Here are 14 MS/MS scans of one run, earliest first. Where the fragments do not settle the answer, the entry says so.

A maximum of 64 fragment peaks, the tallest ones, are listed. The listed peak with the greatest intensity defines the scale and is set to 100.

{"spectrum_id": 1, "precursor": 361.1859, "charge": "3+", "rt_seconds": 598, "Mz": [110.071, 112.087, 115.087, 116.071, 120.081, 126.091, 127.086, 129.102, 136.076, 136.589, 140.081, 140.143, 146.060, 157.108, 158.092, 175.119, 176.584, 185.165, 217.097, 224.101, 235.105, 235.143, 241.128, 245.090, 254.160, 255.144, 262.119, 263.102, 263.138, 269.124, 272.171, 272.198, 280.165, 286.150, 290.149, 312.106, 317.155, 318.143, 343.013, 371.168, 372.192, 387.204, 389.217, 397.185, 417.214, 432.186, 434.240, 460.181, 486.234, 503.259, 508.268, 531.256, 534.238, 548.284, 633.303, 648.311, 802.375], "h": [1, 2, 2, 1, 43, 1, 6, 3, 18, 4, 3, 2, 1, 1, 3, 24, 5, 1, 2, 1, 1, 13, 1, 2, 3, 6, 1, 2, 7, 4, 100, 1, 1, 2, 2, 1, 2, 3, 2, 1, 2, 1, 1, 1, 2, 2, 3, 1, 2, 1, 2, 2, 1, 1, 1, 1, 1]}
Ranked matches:
- VYK(+42.01)NFDPR at M+1 (confidence 85%)
- none of these (confidence 15%)
Mods: acetylation on K3; Share of listed intensity explained: 75%
Fragment matches:
  272.171 y_2
  120.081 imm(F)
  175.119 y_1
  136.076 imm(Y)
  235.143 a_2
  263.138 b_2
  255.144 y_2-NH3
  136.589 y_2^2
  254.160 y_2-H2O
  158.092 y_1-NH3
  263.102 internal FD
  112.087 imm(R-NH3)
  648.311 y_5
  126.091 imm(K(ac)-NH3)
  235.105 internal FD-CO
  262.119 internal NF
  157.108 y_1-H2O

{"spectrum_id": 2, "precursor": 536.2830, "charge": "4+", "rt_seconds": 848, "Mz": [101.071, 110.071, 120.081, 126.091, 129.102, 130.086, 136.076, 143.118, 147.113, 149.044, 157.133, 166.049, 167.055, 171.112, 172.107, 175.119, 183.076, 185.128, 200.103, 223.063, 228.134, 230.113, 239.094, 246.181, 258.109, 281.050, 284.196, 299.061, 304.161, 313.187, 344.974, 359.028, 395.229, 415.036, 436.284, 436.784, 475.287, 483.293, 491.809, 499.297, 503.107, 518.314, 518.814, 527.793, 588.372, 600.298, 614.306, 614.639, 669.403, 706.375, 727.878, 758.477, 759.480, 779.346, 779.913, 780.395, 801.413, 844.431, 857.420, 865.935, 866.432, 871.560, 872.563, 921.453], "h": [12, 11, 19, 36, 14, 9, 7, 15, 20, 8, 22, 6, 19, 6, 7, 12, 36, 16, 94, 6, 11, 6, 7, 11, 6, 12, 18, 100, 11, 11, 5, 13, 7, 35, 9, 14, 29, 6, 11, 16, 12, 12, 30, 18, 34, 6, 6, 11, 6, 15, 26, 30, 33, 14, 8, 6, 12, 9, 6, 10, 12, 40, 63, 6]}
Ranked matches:
- LAVQEFPHRPK(+43.01)TVYEER (confidence 30%)
- none of these (confidence 70%)
Fragment matches:
  727.878 y_11^2
  157.133 a_2
  120.081 imm(F)
  284.196 b_3
  185.128 b_2
  175.119 y_1
  801.413 y_12^2
  866.432 y_13^2 isotope
  101.071 imm(Q)
  110.071 imm(H)
  304.161 y_2
  865.935 y_13^2
  395.229 b_4-NH3
  136.076 imm(Y)
  921.453 y_14-NH3^2
  857.420 y_13-NH3^2

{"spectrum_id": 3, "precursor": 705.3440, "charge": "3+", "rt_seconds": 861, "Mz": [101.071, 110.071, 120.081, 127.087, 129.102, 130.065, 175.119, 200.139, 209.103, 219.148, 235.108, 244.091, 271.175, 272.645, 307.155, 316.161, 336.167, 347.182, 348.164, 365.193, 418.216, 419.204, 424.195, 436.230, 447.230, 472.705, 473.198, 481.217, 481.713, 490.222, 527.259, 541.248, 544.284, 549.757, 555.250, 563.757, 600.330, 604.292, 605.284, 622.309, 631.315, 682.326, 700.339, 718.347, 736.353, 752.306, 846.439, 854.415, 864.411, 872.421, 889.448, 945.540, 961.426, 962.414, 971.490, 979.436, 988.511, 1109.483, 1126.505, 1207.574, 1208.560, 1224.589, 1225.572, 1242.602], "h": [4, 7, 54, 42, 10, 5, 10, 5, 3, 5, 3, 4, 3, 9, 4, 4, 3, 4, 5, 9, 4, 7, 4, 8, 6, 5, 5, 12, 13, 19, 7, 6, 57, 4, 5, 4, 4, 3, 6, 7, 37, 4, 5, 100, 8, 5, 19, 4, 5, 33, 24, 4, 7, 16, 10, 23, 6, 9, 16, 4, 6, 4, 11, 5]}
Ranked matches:
- QVHAWNQDFVK(+43.01)SSPSGQR (confidence 90%)
Mods: carbamylation on K11; Precursor error: +0.6 ppm; Share of listed intensity explained: 80%
Fragment matches:
  718.347 y_7
  544.284 y_5
  120.081 imm(F)
  631.315 y_6
  872.421 y_8-NH3
  889.448 y_8
  979.436 b_8
  490.222 b_8^2
  1126.505 b_9
  962.414 b_8-NH3
  481.713 b_8-NH3^2
  481.217 b_8-H2O^2
  1225.572 b_10
  971.490 y_9-NH3
  175.119 y_1
  1109.483 b_9-NH3
  272.645 y_5^2
  365.193 b_3
  436.230 b_4
  736.353 b_6
  110.071 imm(H)
  527.259 y_5-NH3
  622.309 b_5
  961.426 b_8-H2O
  419.204 b_4-NH3
  988.511 y_9
  447.230 y_4
  605.284 b_5-NH3
  200.139 a_2
  700.339 y_7-H2O
  864.411 b_7
  348.164 b_3-NH3
  101.071 a_1
  1207.574 b_10-H2O
  307.155 y_6-H2O^2
  424.195 b_7-NH3^2
  418.216 b_4-H2O
  563.757 b_9^2
  244.091 internal QD
  347.182 b_3-H2O
  316.161 y_6^2
  604.292 b_5-H2O
  271.175 internal VK(+43.01)
  209.103 internal HA

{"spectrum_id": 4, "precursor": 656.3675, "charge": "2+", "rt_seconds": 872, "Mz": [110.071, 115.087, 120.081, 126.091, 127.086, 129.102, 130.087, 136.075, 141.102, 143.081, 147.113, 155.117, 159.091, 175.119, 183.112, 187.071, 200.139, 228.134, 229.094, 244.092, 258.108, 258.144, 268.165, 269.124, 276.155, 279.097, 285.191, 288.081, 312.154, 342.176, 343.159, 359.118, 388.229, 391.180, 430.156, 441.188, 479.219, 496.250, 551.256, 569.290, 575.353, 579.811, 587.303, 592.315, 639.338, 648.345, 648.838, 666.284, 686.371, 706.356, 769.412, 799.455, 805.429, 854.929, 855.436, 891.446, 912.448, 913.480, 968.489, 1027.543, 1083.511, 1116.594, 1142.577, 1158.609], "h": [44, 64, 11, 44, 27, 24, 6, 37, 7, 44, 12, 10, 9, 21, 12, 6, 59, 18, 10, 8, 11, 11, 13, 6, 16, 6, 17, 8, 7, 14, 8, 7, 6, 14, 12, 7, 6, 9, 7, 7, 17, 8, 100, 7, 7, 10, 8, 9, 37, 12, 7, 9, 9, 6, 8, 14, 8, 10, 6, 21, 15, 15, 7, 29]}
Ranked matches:
- LK(+43.01)NNIVPVDEK (confidence 90%)
Mods: carbamylation on K2; Precursor error: +0.8 ppm; Share of listed intensity explained: 30%
Fragment matches:
  587.303 y_5
  686.371 y_6
  129.102 y_1-H2O
  1027.543 y_9
  285.191 b_2
  276.155 y_2
  342.176 internal NNI
  391.180 y_3
  268.165 b_2-NH3
  147.113 y_1
  258.144 y_2-H2O
  496.250 b_4-NH3
  799.455 y_7
  569.290 y_5-H2O
  312.154 internal PVD
  130.087 y_1-NH3

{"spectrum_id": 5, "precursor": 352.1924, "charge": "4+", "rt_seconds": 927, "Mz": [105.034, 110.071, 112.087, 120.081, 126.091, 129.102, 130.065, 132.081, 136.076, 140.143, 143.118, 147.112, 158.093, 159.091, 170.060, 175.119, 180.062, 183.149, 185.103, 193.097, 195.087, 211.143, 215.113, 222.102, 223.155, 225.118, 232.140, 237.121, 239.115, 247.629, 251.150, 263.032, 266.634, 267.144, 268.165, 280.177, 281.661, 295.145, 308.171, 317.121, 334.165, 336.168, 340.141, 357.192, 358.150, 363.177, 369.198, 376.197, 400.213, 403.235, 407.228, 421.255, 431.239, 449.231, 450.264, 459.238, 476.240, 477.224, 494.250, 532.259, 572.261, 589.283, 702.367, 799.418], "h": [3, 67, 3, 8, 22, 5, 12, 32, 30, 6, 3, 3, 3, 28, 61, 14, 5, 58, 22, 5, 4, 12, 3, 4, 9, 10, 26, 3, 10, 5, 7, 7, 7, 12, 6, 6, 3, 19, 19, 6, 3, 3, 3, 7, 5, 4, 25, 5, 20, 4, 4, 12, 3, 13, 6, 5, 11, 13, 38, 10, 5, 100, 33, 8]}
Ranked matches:
- WK(+42.01)HLPIGYHGR (confidence 99%)
Mods: acetylation on K2; Precursor error: -0.7 ppm; Share of listed intensity explained: 76%
Fragment matches:
  589.283 y_5
  110.071 imm(H)
  183.149 internal LP-CO
  494.250 b_3
  702.367 y_6
  136.076 imm(Y)
  159.091 imm(W)
  232.140 y_2
  369.198 y_3
  185.103 y_3^2
  126.091 imm(K(ac)-NH3)
  400.213 y_7^2
  295.145 y_5^2
  308.171 internal K(+42.01)H
  175.119 y_1
  477.224 b_3-NH3
  267.144 y_7^3
  211.143 internal LP
  421.255 internal K(+42.01)HL
  476.240 b_3-H2O
  532.259 y_4
  239.115 b_3-NH3^2
  223.155 internal HL-CO
  799.418 y_7
  357.192 b_2
  266.634 y_4^2
  251.150 internal HL
  268.165 internal PIG
  280.177 internal K(+42.01)H-CO
  572.261 y_5-NH3
  247.629 b_3^2
  358.150 internal GYH
  195.087 internal HG
  407.228 y_10^3
  143.118 imm(K(ac))
  112.087 imm(R-NH3)
  215.113 y_2-NH3
  158.093 y_1-NH3

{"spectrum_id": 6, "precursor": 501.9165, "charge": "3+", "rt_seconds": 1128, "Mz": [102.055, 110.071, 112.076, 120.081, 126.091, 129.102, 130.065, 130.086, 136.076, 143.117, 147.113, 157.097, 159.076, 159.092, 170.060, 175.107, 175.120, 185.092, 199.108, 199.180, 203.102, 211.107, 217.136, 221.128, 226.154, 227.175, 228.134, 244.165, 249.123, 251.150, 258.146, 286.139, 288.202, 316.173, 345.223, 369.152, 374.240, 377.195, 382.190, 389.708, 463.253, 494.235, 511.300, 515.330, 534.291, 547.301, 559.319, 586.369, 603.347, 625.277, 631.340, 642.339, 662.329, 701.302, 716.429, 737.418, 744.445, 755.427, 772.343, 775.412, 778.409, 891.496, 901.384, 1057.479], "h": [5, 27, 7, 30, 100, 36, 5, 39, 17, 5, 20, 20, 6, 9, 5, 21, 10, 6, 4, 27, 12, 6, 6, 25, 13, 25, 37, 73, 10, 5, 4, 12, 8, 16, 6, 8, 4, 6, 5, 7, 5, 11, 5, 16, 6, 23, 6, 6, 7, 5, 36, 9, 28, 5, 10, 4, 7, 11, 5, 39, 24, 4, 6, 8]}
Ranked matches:
- TTGVEFMHIQDPK at M+1 (confidence 55%)
- none of these (confidence 45%)
Fragment matches:
  244.165 y_2
  130.086 y_1-NH3
  129.102 y_1-H2O
  120.081 imm(F)
  110.071 imm(H)
  175.107 a_2
  147.113 y_1
  226.154 y_2-H2O
  286.139 internal GVE
  203.102 b_2
  494.235 internal HIQD
  185.092 b_2-H2O
  382.190 internal MHI
  102.055 imm(E)
  258.146 internal TGV

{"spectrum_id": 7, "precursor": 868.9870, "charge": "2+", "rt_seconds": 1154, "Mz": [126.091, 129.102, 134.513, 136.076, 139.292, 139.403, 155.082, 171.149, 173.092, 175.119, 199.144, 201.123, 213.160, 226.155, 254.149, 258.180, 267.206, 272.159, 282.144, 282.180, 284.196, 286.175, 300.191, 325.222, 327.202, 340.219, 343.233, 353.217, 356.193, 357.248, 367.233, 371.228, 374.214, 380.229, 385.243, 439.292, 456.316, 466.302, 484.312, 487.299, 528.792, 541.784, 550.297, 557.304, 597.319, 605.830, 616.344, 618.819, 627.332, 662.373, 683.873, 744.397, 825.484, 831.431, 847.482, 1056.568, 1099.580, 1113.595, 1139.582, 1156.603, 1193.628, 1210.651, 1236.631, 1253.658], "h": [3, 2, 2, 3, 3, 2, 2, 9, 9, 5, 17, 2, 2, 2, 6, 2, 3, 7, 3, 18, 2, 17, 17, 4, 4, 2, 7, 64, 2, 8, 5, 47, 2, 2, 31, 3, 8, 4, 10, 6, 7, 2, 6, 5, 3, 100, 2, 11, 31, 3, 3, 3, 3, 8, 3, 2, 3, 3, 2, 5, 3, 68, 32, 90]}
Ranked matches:
- VVTAIPGPK(+43.01)SQELQAR (confidence 90%)
Mods: carbamylation on K9; Precursor error: +0.8 ppm; Share of listed intensity explained: 65%
Fragment matches:
  1253.658 y_11
  353.217 b_4-H2O
  371.228 b_4
  1236.631 y_11-NH3
  627.332 y_11^2
  385.243 internal VTAI
  282.180 b_3-H2O
  300.191 b_3
  286.175 internal TAI
  199.144 b_2
  618.819 y_11-NH3^2
  484.312 b_5
  173.092 internal TA
  171.149 a_2
  831.431 y_7
  456.316 a_5
  272.159 internal VTA
  343.233 a_4
  254.149 internal VTA-H2O
  550.297 y_9^2
  487.299 y_4
  1156.603 y_10
  175.119 y_1
  466.302 b_5-H2O
  683.873 y_12^2
  1099.580 y_9
  744.397 y_6
  155.082 internal PG
  374.214 y_3
  616.344 y_5
  201.123 internal VT
  1139.582 y_10-NH3
  541.784 y_9-NH3^2
  356.193 internal PK(+43.01)S

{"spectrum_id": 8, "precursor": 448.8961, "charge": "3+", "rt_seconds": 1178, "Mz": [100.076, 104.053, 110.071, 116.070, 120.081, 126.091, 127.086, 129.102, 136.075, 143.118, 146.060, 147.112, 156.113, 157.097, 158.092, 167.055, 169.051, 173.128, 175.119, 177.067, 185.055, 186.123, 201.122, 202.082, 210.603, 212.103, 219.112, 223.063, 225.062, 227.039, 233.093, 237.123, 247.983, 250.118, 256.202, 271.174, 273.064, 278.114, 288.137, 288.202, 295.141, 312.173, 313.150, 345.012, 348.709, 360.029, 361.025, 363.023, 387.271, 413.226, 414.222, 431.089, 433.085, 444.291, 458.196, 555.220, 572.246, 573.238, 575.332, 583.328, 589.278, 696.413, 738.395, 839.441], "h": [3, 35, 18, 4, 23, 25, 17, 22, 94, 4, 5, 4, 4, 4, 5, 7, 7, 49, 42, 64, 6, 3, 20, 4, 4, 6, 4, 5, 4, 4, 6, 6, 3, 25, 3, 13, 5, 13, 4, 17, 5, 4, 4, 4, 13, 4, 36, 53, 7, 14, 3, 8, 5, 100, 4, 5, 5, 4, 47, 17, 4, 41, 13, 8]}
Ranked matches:
- NYGK(+42.01)TYMGVIR at M+1 (confidence 90%)
Mods: acetylation on K4; Share of listed intensity explained: 48%
Fragment matches:
  444.291 y_4
  136.075 imm(Y)
  575.332 y_5
  175.119 y_1
  104.053 imm(M)
  126.091 imm(K(ac)-NH3)
  250.118 a_2
  129.102 internal GV-CO
  288.202 y_2
  738.395 y_6
  278.114 b_2
  271.174 y_2-NH3
  839.441 y_7
  387.271 y_3
  158.092 y_1-NH3
  288.137 internal MGV
  157.097 internal GV
  143.118 imm(K(ac))

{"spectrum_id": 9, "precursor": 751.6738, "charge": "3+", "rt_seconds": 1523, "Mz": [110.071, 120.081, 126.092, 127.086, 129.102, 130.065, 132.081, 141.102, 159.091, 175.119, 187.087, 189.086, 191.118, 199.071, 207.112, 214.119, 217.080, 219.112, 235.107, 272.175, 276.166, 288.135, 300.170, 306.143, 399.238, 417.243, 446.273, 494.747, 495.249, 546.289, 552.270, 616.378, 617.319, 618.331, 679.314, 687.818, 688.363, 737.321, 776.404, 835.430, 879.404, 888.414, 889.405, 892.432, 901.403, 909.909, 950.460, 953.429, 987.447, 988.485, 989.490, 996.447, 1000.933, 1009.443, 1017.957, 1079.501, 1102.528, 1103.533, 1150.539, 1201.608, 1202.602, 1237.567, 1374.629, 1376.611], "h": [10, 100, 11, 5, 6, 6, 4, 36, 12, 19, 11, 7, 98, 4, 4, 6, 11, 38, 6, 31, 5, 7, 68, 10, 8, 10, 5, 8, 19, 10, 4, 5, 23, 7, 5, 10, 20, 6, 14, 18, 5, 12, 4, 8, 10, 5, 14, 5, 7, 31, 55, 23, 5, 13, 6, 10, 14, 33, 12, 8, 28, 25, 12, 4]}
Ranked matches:
- AFSEGTDK(+43.01)HSAEDFAAELER (confidence 85%)
- none of these (confidence 15%)
Mods: carbamylation on K8; Precursor error: +0.6 ppm; Share of listed intensity explained: 50%
Fragment matches:
  120.081 imm(F)
  191.118 a_2
  219.112 b_2
  1237.567 y_11
  617.319 y_5
  688.363 y_6
  175.119 y_1
  835.430 y_7
  950.460 y_8
  1009.443 y_18-NH3^2
  1374.629 y_12
  1150.539 y_10
  217.080 internal SE
  110.071 imm(H)
  1079.501 y_9
  687.818 y_12^2
  901.403 y_16-NH3^2
  417.243 y_3
  306.143 b_3
  546.289 y_4
  399.238 y_3-H2O
  288.135 b_3-H2O
  189.086 internal SE-CO
  235.107 internal FS
  1017.957 y_18^2
  909.909 y_16^2
  199.071 internal SE-H2O
  207.112 internal FS-CO

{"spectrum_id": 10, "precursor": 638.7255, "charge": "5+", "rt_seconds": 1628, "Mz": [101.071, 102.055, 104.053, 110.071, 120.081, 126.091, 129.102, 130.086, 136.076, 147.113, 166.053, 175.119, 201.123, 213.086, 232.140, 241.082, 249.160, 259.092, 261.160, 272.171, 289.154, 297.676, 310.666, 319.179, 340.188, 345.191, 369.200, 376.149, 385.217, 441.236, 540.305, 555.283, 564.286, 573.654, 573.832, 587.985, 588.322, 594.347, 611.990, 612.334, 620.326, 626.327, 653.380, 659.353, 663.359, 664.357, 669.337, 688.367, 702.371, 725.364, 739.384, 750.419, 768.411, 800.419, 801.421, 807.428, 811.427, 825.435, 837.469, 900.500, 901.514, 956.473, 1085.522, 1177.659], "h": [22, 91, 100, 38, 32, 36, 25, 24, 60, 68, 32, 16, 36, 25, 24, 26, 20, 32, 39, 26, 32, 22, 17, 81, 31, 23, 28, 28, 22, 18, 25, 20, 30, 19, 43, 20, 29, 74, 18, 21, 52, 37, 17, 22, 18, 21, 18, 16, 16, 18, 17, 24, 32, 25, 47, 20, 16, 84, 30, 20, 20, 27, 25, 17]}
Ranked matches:
- VPLETLDGMEEVDIRPGTQSGQSIPK(+43.01)HGR (confidence 30%)
- none of these (confidence 70%)
Fragment matches:
  104.053 imm(M)
  102.055 imm(E)
  825.435 b_8
  319.179 y_5^2
  620.326 y_5-NH3
  110.071 imm(H)
  626.327 y_17^3
  768.411 b_7
  340.188 internal PLE
  837.469 y_7
  588.322 y_16^3 isotope
  369.200 y_3
  956.473 b_9
  540.305 b_5
  1085.522 b_10
  232.140 y_2
  385.217 internal DIR
  101.071 imm(Q)
  659.353 y_18^3
  587.985 y_16^3
  807.428 b_8-H2O
  441.236 internal PLET
  310.666 y_5-NH3^2
  653.380 b_6
  175.119 y_1
  702.371 y_19^3

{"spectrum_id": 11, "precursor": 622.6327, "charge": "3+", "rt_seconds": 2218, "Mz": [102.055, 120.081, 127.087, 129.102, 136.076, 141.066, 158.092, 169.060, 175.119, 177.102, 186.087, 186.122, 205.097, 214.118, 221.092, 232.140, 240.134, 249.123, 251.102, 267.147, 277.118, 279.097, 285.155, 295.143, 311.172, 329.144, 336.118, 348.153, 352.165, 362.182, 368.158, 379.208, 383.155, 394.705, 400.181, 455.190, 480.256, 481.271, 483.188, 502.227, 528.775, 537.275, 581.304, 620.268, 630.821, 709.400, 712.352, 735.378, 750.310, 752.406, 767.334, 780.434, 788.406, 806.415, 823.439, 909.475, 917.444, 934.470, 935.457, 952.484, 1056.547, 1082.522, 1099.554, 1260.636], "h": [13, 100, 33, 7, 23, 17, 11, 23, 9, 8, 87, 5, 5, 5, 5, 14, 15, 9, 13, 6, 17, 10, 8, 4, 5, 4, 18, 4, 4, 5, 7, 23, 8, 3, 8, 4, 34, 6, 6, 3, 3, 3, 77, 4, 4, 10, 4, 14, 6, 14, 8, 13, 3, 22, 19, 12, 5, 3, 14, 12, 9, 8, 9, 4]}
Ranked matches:
- ANVDYGFFEAK(+43.01)TTFGR (confidence 90%)
Mods: carbamylation on K11; Precursor error: +1.0 ppm; Share of listed intensity explained: 81%
Fragment matches:
  120.081 imm(F)
  186.087 b_2
  581.304 y_5
  480.256 y_4
  136.076 imm(Y)
  379.208 y_3
  169.060 b_2-NH3
  806.415 y_7-NH3
  823.439 y_7
  336.118 internal DYG
  277.118 internal FE
  735.378 y_6-NH3
  752.406 y_6
  935.457 y_8-NH3
  232.140 y_2
  251.102 internal DY-CO
  102.055 imm(E)
  952.484 y_8
  158.092 a_2
  279.097 internal DY
  175.119 y_1
  1099.554 y_9
  249.123 internal TF
  285.155 b_3
  1082.522 y_9-NH3
  177.102 internal GF-CO
  400.181 b_4
  767.334 b_7
  383.155 b_4-NH3
  368.158 internal YGF
  750.310 b_7-NH3
  267.147 b_3-H2O
  483.188 internal DYGF
  205.097 internal GF
  186.122 internal NV-CO
  214.118 internal NV
  362.182 y_3-NH3
  221.092 internal YG
  348.153 internal FEA
  295.143 internal FF
  620.268 b_6
  352.165 internal GFF
  329.144 internal NVD
  934.470 y_8-H2O

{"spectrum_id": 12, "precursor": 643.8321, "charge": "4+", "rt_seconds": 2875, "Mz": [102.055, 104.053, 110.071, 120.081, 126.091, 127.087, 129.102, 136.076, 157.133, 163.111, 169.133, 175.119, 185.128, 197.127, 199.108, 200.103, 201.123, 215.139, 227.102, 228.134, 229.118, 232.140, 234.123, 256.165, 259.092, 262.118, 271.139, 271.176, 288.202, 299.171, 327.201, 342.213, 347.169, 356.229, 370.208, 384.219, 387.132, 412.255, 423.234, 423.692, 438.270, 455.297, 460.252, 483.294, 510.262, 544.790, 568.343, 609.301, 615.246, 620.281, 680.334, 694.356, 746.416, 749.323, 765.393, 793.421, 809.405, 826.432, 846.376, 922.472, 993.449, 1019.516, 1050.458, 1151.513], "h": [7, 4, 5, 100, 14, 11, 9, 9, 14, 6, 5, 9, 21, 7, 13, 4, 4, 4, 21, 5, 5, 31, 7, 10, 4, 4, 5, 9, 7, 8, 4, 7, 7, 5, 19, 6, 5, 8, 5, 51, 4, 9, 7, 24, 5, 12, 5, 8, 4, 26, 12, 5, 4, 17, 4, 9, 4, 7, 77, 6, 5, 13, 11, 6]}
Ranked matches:
- IAAAGVPVTK(+42.01)VEELTGFPEC(+57.02)LDGR at M+1 (confidence 99%)
Mods: acetylation on K10 and carbamidomethylation on C20; Share of listed intensity explained: 73%
Fragment matches:
  120.081 imm(F)
  846.376 y_7
  423.692 y_7^2
  232.140 y_2
  620.281 y_5
  483.294 b_6
  185.128 b_2
  227.102 internal PE
  749.323 y_6
  157.133 a_2
  126.091 imm(K(ac)-NH3)
  199.108 internal PE-CO
  1050.458 y_9
  256.165 b_3
  455.297 a_6
  175.119 y_1
  299.171 internal AAGV
  197.127 internal VP
  460.252 y_4
  102.055 imm(E)
  347.169 y_3
  384.219 b_5
  1151.513 y_10
  169.133 internal VP-CO
  229.118 internal VE
  356.229 a_5
  228.134 internal AGV
  993.449 y_8
  271.139 internal AAAG
  387.132 internal PEC(+57.02)
  201.123 internal VT
  259.092 internal EE
  327.201 b_4
  615.246 internal PEC(+57.02)LD
  215.139 internal LT
  200.103 internal AAG

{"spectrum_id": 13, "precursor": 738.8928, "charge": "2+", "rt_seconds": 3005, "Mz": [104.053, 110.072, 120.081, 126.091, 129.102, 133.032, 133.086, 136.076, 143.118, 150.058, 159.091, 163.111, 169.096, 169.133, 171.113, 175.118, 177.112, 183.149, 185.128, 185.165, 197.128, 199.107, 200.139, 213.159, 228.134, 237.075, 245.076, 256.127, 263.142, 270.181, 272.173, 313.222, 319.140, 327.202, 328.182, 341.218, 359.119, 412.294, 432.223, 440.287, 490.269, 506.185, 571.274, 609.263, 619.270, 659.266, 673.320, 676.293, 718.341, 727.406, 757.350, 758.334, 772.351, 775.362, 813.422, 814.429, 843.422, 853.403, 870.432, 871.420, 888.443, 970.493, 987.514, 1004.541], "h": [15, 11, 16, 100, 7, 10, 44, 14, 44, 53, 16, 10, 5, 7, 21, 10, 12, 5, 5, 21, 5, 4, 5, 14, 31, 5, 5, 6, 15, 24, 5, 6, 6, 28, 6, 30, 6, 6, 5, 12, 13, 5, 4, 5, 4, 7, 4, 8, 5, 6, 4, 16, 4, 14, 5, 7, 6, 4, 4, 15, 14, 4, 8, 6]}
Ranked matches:
- VLDENFGIVK(+42.01)GLM (confidence 99%)
Mods: acetylation on K10; Precursor error: +1.1 ppm; Share of listed intensity explained: 61%
Fragment matches:
  126.091 imm(K(ac)-NH3)
  150.058 y_1
  143.118 imm(K(ac))
  341.218 internal K(+42.01)GL
  327.202 internal VK(+42.01)G
  270.181 internal GIV
  185.165 a_2
  120.081 imm(F)
  758.334 b_7-NH3
  263.142 y_2
  871.420 b_8-NH3
  104.053 imm(M)
  888.443 b_8
  775.362 b_7
  213.159 b_2
  490.269 y_4
  440.287 internal GIVK(+42.01)
  987.514 b_9
  359.119 internal DEN
  328.182 b_3
  319.140 internal NFG
  506.185 internal DENF
  432.223 internal NFGI
  718.341 b_6
  870.432 b_8-H2O
  757.350 b_7-H2O
  970.493 b_9-NH3
  571.274 b_5

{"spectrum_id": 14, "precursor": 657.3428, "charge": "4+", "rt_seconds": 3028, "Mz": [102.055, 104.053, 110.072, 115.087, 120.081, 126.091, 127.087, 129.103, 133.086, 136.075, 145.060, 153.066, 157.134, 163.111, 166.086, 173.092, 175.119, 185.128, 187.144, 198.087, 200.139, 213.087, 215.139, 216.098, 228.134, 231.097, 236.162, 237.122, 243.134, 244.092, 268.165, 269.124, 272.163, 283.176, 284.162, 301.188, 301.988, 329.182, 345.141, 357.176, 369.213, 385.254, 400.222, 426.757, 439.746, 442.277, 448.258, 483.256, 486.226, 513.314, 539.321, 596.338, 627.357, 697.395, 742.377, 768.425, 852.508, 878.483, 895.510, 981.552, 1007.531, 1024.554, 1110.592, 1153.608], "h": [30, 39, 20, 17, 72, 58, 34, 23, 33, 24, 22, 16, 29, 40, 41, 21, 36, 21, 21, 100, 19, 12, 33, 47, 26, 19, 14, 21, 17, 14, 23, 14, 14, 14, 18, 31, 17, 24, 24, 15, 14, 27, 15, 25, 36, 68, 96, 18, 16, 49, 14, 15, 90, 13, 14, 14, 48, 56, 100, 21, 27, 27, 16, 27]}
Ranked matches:
- GSAIATLTAVMTENLEEPK(+43.01)NAGPLR (confidence 90%)
Mods: carbamylation on K19; Precursor error: -0.4 ppm; Share of listed intensity explained: 66%
Fragment matches:
  198.087 b_3-H2O
  895.510 y_8
  448.258 y_8^2
  627.357 y_6
  442.277 y_4
  878.483 y_8-NH3
  513.314 y_5
  216.098 b_3
  104.053 imm(M)
  439.746 y_8-NH3^2
  175.119 y_1
  215.139 internal TL
  301.188 a_4
  102.055 imm(E)
  157.134 internal AI-CO
  385.254 y_3
  1007.531 y_9-NH3
  1024.554 y_9
  228.134 internal NL
  345.141 internal TEN
  329.182 b_4
  268.165 internal GPL
  145.060 b_2
  187.144 internal TL-CO
  173.092 internal AT
  185.128 internal AI
  200.139 internal NL-CO
  231.097 internal TE
  483.256 b_6-H2O
  243.134 internal LE
  596.338 b_7-H2O
  400.222 b_5
  357.176 internal ENL
  272.163 internal SAI
  244.092 internal EN
  768.425 b_9-H2O
  697.395 b_8-H2O
  213.087 internal TE-H2O

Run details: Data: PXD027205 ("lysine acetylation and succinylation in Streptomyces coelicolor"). Material from Streptomyces coelicolor was analysed. Sample details: strain: M145; material: mycelium cells; medium: TSB with 50 mM glucose; time: log phase, 2 days. Proteolysis was carried out with trypsin. Precursors were fragmented using HCD; instrument: Q Exactive HF-X.